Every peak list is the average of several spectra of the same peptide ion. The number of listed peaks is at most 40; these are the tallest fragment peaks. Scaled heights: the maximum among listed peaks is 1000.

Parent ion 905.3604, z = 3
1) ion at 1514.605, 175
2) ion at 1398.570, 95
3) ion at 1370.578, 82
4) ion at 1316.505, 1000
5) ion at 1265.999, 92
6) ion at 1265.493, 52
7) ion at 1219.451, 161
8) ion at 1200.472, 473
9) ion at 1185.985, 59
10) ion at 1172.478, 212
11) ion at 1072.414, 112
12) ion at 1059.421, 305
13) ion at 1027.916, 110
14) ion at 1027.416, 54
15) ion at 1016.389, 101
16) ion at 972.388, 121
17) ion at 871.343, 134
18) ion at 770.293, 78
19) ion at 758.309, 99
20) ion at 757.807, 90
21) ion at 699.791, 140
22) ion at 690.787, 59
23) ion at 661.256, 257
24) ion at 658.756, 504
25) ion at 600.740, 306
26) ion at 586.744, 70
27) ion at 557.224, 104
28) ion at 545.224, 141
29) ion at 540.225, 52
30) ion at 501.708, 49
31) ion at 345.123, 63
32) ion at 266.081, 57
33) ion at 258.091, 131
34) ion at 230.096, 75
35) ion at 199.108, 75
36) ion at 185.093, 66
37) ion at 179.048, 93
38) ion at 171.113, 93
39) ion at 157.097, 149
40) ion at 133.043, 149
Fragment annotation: 179.048 (y1) | 266.081 (y2) | 770.293 (y6) | 871.343 (y7) | 972.388 (y8) | 1059.421 (y9) | 1219.451 (y10) | 1316.505 (y11) | 658.756 (y11 2+) | 1514.605 (y13) | 757.807 (y13 2+) | 1027.416 (y18 2+) | 1265.493 (y21 2+) | 185.093 (b2) | 345.123 (b3) | 661.256 (b5) | 758.309 (b6) | 1072.414 (b9) | 1200.472 (b10) | 600.740 (b10 2+) | 1398.570 (b12) | 699.791 (b12 2+) | 690.787 (b12-H2O 2+) | 1172.478 (b20-H2O 2+) | 157.097 (a2) | 1370.578 (a12) | 171.113 (PT-CO internal) | 199.108 (PT internal) | 230.096 (PC(+57.02)-CO internal) | 258.091 (PC(+57.02) internal) | 540.225 (PPC(+57.02)GQ internal) | 133.043 (immonium C(cam)) | 1027.916 (y18 2+ 13C) | 1265.999 (y21 2+ 13C)
Call: SPC(+57.02)C(+57.02)RPPC(+57.02)GQPTPC(+57.02)STTC(+57.02)RTSSC(+57.02)
Assignment confidence: very high, 99%
Competing matches: n/a
Mods: carbamidomethylation on C3, carbamidomethylation on C4, carbamidomethylation on C8, carbamidomethylation on C14, carbamidomethylation on C18 and carbamidomethylation on C23 | Elemental formula: C102H168N36O39S6 | Residues whose order the peaks leave open: S1-P2, C4-R5, P7-G9, P11-T12, C18-S21

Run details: Source species: Homo sapiens. Which fragmentation method? HCD.